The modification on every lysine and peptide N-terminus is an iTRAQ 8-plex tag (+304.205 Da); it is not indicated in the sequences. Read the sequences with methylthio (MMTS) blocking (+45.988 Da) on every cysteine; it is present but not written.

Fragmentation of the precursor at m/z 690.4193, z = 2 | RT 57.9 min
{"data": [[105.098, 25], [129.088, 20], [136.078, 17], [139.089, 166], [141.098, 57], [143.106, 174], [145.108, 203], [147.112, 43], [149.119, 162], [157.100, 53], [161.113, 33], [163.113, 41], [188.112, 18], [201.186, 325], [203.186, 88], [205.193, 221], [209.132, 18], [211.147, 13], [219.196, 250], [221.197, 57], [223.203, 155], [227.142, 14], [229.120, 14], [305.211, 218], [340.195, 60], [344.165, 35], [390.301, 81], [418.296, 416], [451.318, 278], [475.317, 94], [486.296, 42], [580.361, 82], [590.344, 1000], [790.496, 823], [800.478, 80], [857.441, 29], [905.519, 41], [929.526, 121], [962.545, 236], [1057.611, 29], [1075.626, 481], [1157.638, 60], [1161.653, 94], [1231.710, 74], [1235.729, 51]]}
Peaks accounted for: b(3)+ = 590.344, y(4)+ = 790.496, b(1)+ = 418.296, y(1)+ = 451.318, y(6)+ = 962.545, whole tag = 305.211, b(6)+ = 929.526, b(2)+ = 475.317, y(2)+ = 580.361, a(1)+ = 390.301, b(5)+ = 800.478, y(5)+ = 905.519
Top hit: IGDPLEK (strong)
PTMs: only the fixed ones; Formula: C48[13C]14H106N14[15N]2O18; Calculated mass: 1378.8281 Da; Share of listed intensity explained: 53%; Bonds covered: 5 of 6; Source protein: Aldehyde dehydrogenase family 7 member A1 (Lalb_Chr11g0074241, A0A6A4PT91); Position in protein: 330-336; Precursor neutral mass: 1378.824 Da; Residues the ladder does not order: P4-L5

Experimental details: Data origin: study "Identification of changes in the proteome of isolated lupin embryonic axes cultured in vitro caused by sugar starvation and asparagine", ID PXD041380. Species in the dataset: Lupinus albus and Lupinus mutabilis. The sample: material: embryonic axes; time: 96 h in vitro culture; medium: Heller medium. The digestion used trypsin. Mass spectrometer: Q Exactive.